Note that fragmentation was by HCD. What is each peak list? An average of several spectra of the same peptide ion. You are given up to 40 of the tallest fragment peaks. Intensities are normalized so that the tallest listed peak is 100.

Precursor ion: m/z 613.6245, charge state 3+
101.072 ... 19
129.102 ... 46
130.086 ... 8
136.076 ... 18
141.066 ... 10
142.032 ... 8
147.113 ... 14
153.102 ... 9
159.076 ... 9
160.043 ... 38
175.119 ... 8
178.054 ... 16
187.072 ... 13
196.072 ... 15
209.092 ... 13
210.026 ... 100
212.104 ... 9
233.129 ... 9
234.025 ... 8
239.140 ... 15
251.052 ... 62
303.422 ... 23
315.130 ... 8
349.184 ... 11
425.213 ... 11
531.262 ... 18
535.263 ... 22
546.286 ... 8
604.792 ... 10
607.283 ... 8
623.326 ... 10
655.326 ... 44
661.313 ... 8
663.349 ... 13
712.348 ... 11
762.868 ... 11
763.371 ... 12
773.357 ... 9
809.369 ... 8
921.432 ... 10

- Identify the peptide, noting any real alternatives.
  ADQTNPYKLM[Oxidation]DEAAQK, 99%

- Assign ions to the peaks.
  * 101.07 = immonium Q
* 129.10 = y1-H2O
* 130.09 = y1-NH3
* 136.08 = immonium Y
* 147.11 = y1
* 159.08 = a2
* 187.07 = b2
* 315.13 = b3
* 546.29 = y5
* 623.33 = y11-CH4SO^2
* 655.33 = y11^2
* 661.31 = y6
* 712.35 = y12^2
* 762.87 = y13^2
* 763.37 = y13^2 isotope
* 921.43 = y8

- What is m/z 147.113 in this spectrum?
  Peak m/z 147.113 -> y1: the last residue (K), charge 1+.

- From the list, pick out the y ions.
  y1, y5, y6, y8, y11, y12 and y13.

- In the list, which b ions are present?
  b2 and b3.

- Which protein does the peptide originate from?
  Intermembrane phospholipid transport system binding protein MlaC (mlaC, P0ADV7), residues 22 to 37.